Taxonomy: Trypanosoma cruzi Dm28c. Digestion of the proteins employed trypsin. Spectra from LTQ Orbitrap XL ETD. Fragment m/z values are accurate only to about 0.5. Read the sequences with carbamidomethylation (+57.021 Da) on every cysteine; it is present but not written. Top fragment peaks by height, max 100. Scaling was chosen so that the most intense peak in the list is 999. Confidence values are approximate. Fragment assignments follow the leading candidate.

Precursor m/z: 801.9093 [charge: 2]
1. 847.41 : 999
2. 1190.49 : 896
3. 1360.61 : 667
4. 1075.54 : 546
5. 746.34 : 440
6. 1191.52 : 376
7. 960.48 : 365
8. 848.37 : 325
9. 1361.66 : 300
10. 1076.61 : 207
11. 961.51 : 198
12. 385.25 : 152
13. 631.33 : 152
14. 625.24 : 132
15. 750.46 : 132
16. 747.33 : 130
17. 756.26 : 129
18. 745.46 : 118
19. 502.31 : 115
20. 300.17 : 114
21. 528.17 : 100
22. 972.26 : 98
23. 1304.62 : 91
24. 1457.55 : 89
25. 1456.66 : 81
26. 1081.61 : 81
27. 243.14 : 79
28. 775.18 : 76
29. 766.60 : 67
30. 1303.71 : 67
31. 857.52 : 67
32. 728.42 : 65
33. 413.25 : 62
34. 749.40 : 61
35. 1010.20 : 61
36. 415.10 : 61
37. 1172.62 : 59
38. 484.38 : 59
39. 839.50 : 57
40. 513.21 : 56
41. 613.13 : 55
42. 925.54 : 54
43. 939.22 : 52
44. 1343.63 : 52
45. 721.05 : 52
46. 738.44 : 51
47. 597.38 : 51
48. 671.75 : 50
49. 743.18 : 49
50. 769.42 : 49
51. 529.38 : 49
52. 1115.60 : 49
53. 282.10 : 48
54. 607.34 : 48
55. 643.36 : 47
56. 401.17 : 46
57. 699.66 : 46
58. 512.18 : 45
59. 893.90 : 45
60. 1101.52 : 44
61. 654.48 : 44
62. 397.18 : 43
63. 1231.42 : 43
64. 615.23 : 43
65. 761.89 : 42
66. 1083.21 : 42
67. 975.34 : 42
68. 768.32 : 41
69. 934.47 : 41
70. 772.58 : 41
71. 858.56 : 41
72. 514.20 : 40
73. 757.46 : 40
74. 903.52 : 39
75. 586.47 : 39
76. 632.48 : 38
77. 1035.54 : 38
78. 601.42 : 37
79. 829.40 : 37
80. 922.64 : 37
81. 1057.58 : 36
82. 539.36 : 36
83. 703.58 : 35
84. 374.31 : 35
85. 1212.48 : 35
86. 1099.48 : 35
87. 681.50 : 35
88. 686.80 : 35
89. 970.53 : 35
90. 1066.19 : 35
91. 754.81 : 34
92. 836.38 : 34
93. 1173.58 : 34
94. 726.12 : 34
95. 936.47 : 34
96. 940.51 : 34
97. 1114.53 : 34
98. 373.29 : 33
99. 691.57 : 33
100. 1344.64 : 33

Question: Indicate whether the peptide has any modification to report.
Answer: No.

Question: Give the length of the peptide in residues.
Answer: A total of 14 residues.

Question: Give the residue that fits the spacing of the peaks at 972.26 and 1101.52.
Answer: The gap is 129.26, which matches glutamate (E), residue mass 129.04.

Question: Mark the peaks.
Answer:
282.10: b3-H2O
300.17: b3
373.29: y3
385.25: a4
413.25: b4
502.31: y4
528.17: b5
615.23: a6
625.24: b6-H2O
631.33: y5
632.48: y5 iso1
745.46: y13++
746.34: y6
747.33: y6 iso1
756.26: b7
757.46: b7 iso1
847.41: y7
848.37: y7 iso1
857.52: b8
858.56: b8 iso1
960.48: y8
961.51: y8 iso1
972.26: b9
1057.58: y9-H2O
1075.54: y9
1076.61: y9 iso1
1101.52: b10
1190.49: y10
1191.52: y10 iso1
1212.48: b11-H2O
1303.71: y11
1360.61: y12
1361.66: y12 iso1
1456.66: b13
1457.55: b13 iso1

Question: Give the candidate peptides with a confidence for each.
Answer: LEGLDDLTDEELIK
How sure: near certain, 99%

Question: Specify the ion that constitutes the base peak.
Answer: m/z 847.41 is identified as y7, representing the last 7 residues (TDEELIK), charge 1+.

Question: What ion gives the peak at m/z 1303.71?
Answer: The identity of the m/z 1303.71 peak is y11: the last 11 residues (LDDLTDEELIK), charge 1+.

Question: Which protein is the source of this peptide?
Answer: Letm1 RBD domain-containing protein (TCDM_04265, V5DI32), residues 240 to 253.

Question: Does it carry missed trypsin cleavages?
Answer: Missed sites: 0.